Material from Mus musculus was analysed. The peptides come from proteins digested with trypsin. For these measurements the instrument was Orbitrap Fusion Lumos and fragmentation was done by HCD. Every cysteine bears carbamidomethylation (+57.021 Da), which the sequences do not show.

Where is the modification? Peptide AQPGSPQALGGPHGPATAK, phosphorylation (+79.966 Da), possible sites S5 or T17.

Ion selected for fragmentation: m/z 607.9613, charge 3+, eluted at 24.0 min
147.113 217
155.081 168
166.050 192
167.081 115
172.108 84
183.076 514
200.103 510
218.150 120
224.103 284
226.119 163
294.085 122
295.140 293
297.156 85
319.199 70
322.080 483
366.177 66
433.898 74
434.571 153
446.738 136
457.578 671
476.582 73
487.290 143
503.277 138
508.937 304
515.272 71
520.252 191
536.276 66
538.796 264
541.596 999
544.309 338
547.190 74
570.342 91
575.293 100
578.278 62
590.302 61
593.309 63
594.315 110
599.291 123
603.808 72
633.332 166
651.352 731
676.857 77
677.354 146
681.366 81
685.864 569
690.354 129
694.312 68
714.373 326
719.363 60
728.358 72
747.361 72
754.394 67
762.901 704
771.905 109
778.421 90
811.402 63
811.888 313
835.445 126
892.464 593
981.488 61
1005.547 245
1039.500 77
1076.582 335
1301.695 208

Site assignment: S5 (AQPGS(+79.97)PQALGGPHGPATAK). The evidence from y6 at 544.309, y14^2 at 651.352 and y10 at 892.464 fits S5 and not T17.

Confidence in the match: 0.99
Ions assigned:
y1: 147.113
y2: 218.150
y3: 319.199
y5: 487.290
y6: 544.309
y7: 681.366
y8: 778.421
y9: 835.445
y10: 892.464
y10^2: 446.738
y11: 1005.547
y11^2: 503.277
y12: 1076.582
y12^2: 538.796
y14: 1301.695
y14^2: 651.352
y17^2: 811.888
y17^3: 541.596
b2: 200.103
b3: 297.156
y13-NH3^2: 594.315
y15-H3PO4^2: 685.864
y16-H3PO4^2: 714.373
y17-H3PO4^2: 762.901
b2-NH3: 183.076
b6-H3PO4: 520.252
a2: 172.108
internal PG: 155.081
internal QP: 226.119
internal PGS(+79.97): 322.080
internal PGS(+79.97)PQ: 547.190